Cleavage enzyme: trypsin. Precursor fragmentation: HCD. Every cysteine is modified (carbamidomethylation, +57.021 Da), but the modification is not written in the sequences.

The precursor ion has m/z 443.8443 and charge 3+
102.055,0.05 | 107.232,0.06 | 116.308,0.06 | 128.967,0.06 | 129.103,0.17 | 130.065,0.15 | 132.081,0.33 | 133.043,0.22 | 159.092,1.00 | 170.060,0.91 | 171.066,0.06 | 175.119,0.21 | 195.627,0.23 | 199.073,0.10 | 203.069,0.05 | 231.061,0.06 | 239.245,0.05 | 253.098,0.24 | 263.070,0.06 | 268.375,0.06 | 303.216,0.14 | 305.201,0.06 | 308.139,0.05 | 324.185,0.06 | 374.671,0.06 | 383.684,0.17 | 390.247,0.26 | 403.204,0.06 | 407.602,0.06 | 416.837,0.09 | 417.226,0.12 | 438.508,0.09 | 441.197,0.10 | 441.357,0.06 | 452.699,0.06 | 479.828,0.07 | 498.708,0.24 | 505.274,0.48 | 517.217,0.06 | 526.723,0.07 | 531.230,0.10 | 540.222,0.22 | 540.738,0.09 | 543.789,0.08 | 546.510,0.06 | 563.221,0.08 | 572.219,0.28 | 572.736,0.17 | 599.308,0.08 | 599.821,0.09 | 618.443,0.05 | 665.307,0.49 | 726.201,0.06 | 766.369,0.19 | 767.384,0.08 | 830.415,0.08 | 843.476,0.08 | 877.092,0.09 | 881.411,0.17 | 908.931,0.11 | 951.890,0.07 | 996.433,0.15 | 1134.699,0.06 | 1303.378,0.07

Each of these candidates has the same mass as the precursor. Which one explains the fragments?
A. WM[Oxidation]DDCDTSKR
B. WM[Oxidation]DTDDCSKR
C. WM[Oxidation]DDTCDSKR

Selected: C, WM[Oxidation]DDTCDSKR.

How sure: 0.99
Identified fragments:
133.043: imm(C(cam))
159.092: imm(W)
175.119: y1
195.627: y3++
303.216: y2
374.671: y6-H2O++
383.684: y6++
390.247: y3
441.197: y7++
498.708: y8++
505.274: y4
540.222: y9-CH4SO++
563.221: y9-H2O++
572.219: y9++
665.307: y5